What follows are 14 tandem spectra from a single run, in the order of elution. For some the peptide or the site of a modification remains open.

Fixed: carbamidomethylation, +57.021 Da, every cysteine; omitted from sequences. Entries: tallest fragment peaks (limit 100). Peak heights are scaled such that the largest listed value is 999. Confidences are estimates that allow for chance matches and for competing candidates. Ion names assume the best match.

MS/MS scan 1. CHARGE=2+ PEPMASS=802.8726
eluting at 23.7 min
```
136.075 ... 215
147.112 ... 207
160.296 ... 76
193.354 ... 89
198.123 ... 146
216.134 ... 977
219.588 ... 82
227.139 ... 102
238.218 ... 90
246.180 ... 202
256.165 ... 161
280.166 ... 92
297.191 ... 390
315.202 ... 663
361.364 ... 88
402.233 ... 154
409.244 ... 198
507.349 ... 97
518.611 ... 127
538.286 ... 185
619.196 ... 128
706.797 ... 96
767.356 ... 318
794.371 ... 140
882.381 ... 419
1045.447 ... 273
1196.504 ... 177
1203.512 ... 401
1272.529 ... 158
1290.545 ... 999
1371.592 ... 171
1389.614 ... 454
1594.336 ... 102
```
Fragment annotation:
136.08	Y immonium
147.11	y1
198.12	b2-H2O
216.13	b2
246.18	y2
297.19	b3-H2O
315.20	b3
402.23	b4
409.24	y3
538.29	y4
767.36	y6
882.38	y7
1045.45	y8
1196.50	b11
1203.51	y10
1272.53	y11-H2O
1290.55	y11
1371.59	y12-H2O
1389.61	y12
Peptide call: SKVSGTYN(+0.98)NDEYVK (95%)

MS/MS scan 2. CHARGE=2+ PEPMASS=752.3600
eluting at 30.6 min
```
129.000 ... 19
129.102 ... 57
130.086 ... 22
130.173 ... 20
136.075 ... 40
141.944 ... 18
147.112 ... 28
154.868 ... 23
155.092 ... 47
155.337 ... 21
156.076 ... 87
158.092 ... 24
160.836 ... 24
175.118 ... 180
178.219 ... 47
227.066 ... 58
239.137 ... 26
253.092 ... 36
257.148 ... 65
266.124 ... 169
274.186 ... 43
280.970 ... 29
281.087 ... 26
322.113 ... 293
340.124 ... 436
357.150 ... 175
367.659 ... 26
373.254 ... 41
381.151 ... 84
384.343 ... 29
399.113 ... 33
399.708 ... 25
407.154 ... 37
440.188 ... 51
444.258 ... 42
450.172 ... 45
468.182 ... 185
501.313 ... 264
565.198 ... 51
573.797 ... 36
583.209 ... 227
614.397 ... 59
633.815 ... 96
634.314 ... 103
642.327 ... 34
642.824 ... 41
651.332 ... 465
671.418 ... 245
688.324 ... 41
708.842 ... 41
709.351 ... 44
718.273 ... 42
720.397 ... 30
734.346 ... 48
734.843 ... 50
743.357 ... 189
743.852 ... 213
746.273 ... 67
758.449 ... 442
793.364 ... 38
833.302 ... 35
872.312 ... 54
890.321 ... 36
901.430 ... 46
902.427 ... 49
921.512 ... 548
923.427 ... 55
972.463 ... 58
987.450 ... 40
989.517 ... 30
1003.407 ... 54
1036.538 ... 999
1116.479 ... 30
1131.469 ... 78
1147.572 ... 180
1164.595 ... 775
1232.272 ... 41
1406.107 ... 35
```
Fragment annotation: none
Peptide call: no reliable match

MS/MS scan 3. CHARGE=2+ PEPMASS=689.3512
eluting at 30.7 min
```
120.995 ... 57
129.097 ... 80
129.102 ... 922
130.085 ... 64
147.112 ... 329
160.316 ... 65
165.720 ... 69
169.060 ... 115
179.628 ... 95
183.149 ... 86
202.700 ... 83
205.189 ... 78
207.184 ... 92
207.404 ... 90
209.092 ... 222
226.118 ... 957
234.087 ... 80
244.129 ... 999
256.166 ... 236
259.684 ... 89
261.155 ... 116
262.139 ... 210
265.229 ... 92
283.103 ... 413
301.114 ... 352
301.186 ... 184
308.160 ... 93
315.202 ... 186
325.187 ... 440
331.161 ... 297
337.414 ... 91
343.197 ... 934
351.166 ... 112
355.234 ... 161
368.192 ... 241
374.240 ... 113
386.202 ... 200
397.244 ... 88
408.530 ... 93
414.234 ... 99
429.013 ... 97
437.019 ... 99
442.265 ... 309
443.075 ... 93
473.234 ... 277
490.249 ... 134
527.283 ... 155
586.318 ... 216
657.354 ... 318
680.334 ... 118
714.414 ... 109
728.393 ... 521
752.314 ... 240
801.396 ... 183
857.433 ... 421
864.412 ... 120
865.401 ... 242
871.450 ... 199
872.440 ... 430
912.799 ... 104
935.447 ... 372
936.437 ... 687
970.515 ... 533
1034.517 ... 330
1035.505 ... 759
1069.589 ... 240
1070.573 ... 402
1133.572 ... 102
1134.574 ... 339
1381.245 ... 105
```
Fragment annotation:
129.10	y1-H2O
130.09	y1-NH3
147.11	y1
226.12	b2-H2O
244.13	b2
262.14	y2
315.20	a3
325.19	b3-H2O
343.20	b3
442.27	b4
490.25	y4
657.35	p-CH4SO++
680.33	p-H2O++
752.31	y6
801.40	y7-CH4SO
865.40	y7
872.44	y8-CH4SO
936.44	y8
1035.51	y9
1070.57	y10-CH4SO
1134.57	y10
Peptide call: DKVVALM(+15.99)DDLN(+0.98)K (95%)

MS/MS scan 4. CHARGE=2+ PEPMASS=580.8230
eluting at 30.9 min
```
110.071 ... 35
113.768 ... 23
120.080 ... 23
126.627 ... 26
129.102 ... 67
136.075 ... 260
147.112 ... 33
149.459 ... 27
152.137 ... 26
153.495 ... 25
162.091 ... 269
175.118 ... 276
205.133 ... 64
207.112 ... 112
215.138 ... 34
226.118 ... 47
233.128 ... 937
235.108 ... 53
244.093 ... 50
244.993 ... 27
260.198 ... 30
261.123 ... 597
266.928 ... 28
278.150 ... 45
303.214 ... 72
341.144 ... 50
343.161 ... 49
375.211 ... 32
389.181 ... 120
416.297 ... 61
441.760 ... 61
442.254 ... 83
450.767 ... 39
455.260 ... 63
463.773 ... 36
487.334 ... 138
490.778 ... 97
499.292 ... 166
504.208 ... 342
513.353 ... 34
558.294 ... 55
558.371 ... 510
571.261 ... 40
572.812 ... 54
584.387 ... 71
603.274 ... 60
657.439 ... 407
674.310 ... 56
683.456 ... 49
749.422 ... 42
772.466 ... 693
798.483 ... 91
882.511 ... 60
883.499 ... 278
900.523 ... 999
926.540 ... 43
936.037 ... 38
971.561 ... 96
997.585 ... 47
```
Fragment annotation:
136.08	Y immonium
162.09	a1
175.12	y1
233.13	a2
244.09	QD internal
261.12	b2
303.21	y2
343.16	QDV internal
389.18	b3
416.30	y3
441.76	y8-H2O++
442.25	y8-NH3++
450.77	y8++
487.33	y4
504.21	b4
558.37	y5
603.27	b5
657.44	y6
674.31	b6
772.47	y7
882.51	y8-H2O
883.50	y8-NH3
900.52	y8
971.56	y9
Peptide call: (+26.02)-YAQDVAALKR (45%)

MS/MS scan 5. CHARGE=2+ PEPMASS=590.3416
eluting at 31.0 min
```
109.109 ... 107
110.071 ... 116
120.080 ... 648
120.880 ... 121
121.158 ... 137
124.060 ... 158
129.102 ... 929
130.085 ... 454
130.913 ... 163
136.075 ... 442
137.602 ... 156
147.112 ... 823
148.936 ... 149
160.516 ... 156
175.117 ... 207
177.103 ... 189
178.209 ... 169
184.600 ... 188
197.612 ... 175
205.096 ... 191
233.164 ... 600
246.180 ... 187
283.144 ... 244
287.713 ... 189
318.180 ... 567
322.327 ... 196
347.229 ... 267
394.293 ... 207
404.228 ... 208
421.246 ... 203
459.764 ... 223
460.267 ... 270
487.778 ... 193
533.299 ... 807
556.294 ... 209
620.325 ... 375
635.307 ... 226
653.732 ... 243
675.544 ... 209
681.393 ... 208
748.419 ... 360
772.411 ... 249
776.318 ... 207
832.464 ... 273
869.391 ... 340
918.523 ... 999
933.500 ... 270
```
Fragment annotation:
120.08	F immonium
129.10	y1-H2O
130.09	y1-NH3
147.11	y1
177.10	FG-CO internal
205.10	FG internal
233.16	a2
246.18	y2
318.18	b3
347.23	y3
459.76	y9++
460.27	y9++ isotope
533.30	y10++
620.33	y6
748.42	y7
918.52	y9
933.50	b9
Peptide call: LFGLKTGDTVK selected as M+1 (99%)

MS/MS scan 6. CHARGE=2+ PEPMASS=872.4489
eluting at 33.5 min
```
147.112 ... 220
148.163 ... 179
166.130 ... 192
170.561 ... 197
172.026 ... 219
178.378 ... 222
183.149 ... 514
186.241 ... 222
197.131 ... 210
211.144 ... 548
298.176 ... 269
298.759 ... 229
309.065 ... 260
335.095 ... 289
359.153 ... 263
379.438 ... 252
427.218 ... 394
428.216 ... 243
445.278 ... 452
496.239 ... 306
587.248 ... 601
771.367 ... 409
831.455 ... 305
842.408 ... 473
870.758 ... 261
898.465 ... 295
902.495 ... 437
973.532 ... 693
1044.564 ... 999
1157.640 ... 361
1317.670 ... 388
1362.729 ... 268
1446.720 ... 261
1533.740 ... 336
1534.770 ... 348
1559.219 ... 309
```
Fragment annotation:
147.11	y1
183.15	a2
211.14	b2
298.18	b3
427.22	b4
445.28	y5
587.25	b5
771.37	b7
831.46	y8
842.41	b8
902.50	y9
973.53	y10
1044.56	y11
1157.64	y12
1317.67	y13
1446.72	y14
1533.74	y15
Peptide call: (+26.02)-LASECLAAAKEEGAAVK (90%)

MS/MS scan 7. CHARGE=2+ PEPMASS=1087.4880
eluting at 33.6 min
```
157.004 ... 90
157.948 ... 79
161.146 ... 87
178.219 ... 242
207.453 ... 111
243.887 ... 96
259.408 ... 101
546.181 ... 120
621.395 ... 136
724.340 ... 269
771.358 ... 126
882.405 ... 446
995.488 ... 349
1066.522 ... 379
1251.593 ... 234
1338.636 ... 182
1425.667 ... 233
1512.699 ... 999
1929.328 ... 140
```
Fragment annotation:
546.18	b5-NH3
724.34	y6
882.41	y8
995.49	y9
1066.52	y10
1251.59	y12
1338.64	y13
1425.67	y14
1512.70	y15
Peptide call: FADDNVSSSNAALGTYASNNR (90%)

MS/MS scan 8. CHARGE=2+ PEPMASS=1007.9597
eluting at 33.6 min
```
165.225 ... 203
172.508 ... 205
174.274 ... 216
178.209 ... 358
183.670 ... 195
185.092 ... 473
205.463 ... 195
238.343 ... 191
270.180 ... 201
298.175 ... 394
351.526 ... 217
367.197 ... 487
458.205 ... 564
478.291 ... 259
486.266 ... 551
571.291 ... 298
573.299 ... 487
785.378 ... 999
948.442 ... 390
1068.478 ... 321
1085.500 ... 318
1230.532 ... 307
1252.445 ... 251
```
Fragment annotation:
185.09	b2
270.18	a3
298.18	b3
458.21	b4
486.27	y4
571.29	b5
573.30	y5
785.38	y7
948.44	y8
1068.48	y9-NH3
1085.50	y9
Peptide call: (+26.02)-TGLCLETEHYPDSPNQK (90%)

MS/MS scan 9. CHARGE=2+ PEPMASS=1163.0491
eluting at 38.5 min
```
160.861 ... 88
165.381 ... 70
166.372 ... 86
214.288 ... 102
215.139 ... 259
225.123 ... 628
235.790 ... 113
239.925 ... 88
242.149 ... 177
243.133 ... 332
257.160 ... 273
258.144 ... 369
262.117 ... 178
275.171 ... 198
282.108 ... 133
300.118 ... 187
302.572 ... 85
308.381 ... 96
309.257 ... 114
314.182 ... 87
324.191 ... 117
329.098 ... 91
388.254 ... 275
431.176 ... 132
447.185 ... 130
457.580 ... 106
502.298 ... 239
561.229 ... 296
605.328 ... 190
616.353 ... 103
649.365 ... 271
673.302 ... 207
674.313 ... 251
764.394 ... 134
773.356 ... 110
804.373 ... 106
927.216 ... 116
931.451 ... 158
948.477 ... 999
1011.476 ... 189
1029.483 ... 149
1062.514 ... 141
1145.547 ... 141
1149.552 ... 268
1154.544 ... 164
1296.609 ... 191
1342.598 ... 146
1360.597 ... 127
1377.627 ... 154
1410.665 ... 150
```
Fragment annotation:
215.14	a2
225.12	b2-H2O
242.15	LQ internal
243.13	b2
257.16	y2-H2O
258.14	y2-NH3
262.12	NF internal
275.17	y2
282.11	PSD-H2O internal
300.12	PSD internal
324.19	b3-H2O
388.25	y3
431.18	TVDD internal
447.19	PSDF internal
502.30	y4
561.23	PSDFN internal
649.37	y5
673.30	b6
674.31	PSDFNL internal
764.39	y6
931.45	y8-NH3
948.48	y8
1011.48	b9-H2O
1029.48	b9
1062.51	y9
1149.55	y10
1154.54	p-NH3++
1296.61	y11
1360.60	b12-NH3
1377.63	b12
1410.67	y12
Peptide call: (+42.01)-VTVDDTNKNFSNPSDFNLQK (90%)

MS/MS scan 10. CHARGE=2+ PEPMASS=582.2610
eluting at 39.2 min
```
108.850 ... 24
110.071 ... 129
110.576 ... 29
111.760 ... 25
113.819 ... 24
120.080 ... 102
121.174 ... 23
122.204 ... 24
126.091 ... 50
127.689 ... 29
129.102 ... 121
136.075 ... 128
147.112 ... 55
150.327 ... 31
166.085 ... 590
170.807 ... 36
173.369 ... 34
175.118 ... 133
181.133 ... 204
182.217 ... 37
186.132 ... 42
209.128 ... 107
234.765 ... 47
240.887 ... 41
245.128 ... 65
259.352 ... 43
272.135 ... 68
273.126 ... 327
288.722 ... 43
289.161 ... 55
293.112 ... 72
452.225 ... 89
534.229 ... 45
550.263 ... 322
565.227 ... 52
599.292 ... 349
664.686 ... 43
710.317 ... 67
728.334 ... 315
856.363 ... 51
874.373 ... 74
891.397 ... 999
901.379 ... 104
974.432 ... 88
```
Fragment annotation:
120.08	F immonium
126.09	b1
136.08	Y immonium
175.12	y1
209.13	b2-CH4SO
245.13	a2
272.14	y2-NH3
273.13	b2
289.16	y2
293.11	YE internal
452.23	y3
550.26	p-CH4SO++
565.23	b4
599.29	y4
710.32	y5-H2O
728.33	y5
874.37	y6-NH3
891.40	y6
974.43	y7-CH4SO
Peptide call: (+26.02)-VM(+15.99)YEFYNR (90%)

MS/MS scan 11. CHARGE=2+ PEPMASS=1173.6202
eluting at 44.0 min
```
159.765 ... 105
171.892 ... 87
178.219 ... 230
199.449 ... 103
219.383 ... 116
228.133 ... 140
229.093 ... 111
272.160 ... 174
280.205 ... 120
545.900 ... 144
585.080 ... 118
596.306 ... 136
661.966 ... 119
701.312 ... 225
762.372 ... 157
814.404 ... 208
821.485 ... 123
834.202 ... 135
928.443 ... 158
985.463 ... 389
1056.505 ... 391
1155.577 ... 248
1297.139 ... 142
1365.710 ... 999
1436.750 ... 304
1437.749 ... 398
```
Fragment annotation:
228.13	LN internal
229.09	NN internal
272.16	b3
596.31	b6-NH3
701.31	y7
814.40	y8
928.44	y9
985.46	y10
1056.51	y11
1155.58	y12
1365.71	y14
1436.75	y15
1437.75	y15 isotope
Peptide call: LASLNNPSIAPIVAGNLGN(-17.03)GQNTK (15%) / LASLNNPSIAPIVAGNLGNGQN(-17.03)TK (15%)
Same sequence; the site is what is uncertain.

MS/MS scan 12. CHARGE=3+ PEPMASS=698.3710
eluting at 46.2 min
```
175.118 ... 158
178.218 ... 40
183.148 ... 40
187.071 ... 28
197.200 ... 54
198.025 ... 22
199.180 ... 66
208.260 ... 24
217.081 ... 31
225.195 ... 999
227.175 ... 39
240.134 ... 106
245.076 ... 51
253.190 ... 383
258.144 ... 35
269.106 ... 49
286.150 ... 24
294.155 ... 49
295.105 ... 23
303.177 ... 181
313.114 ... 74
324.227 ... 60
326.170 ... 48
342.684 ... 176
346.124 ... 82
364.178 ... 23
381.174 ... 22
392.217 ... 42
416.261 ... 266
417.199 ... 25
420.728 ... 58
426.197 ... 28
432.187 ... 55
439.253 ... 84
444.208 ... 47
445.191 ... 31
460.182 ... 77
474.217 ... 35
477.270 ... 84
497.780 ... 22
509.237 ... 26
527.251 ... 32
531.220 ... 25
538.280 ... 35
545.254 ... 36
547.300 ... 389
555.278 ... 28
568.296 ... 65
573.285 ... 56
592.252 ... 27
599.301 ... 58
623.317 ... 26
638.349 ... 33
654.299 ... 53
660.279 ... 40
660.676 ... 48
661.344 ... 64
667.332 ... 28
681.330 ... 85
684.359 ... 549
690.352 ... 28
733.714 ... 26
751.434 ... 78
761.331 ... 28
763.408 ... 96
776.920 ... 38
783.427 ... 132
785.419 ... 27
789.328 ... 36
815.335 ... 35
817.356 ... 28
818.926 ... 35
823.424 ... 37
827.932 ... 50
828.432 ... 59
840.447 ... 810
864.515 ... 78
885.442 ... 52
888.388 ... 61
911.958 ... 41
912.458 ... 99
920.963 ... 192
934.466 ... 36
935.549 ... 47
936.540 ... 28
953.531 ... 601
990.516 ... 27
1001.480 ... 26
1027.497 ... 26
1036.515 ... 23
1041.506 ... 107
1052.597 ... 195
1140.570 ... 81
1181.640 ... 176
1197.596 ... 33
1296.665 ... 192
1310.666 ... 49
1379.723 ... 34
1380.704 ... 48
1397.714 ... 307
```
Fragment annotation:
175.12	y1
187.07	AD internal
217.08	TD internal
225.20	a2
240.13	EK-H2O internal
245.08	DE internal
253.19	b2
258.14	EK internal
269.11	HM internal
286.15	y3-NH3
294.16	GVH internal
303.18	y3
324.23	b3
342.68	y6++
346.12	TDE internal
392.22	y7++
416.26	y4
420.73	y8++
439.25	b4
444.21	ADEK internal
445.19	TDEV internal
474.22	DEKT internal
477.27	y9++
547.30	y5
568.30	b5
667.33	y6-NH3
684.36	y6
690.35	y13-H2O++
763.41	y14++
783.43	y7
818.93	y15-H2O++
823.42	y8-NH3
827.93	y15++
828.43	y15++ isotope
840.45	y8
885.44	y16++
911.96	y17-H2O++
912.46	b8
920.96	y17++
953.53	y9
1041.51	b9
1052.60	y10
1140.57	b10
1181.64	y11
1296.67	y12
1397.71	y13
Peptide call: (+26.02)-ILADEKTDEVLGVHMIGAR (85%)

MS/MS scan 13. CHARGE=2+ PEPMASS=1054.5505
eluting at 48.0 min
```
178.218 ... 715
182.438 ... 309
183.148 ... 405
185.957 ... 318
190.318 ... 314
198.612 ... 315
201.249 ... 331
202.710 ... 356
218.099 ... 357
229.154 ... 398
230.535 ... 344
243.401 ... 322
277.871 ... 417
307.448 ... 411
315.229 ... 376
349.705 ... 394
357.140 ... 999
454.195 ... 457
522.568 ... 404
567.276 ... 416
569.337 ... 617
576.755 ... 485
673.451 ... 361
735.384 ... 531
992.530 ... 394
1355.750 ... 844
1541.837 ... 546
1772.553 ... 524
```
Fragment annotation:
357.14	b3
454.20	b4
567.28	b5
569.34	y5
1355.75	y13
1541.84	y14
Peptide call: (+42.01)-EANPLWGETSTLVVAHTLK (40%)

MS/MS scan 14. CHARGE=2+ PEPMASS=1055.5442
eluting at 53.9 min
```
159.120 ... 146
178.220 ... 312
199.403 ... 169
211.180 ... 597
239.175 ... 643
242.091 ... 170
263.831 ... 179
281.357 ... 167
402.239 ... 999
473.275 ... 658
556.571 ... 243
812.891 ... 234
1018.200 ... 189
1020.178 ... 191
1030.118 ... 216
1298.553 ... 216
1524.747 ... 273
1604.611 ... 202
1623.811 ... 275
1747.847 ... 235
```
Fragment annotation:
211.18	a2
239.18	b2
402.24	b3
473.28	b4
1524.75	y13
Peptide call: (+26.02)-VIYAIYNDDDVLMNAVKK (40%)

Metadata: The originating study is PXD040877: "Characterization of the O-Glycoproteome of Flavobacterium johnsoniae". The sample under study is from Flavobacterium johnsoniae UW101. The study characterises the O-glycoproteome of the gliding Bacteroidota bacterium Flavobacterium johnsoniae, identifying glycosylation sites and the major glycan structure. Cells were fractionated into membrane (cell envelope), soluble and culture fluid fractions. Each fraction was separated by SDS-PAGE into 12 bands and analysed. Sample conditions: strain: UW101; extract: SDS-PAGE gel bands, trypsin digest. Protein cleavage by trypsin. MS instrument: Orbitrap Fusion Lumos.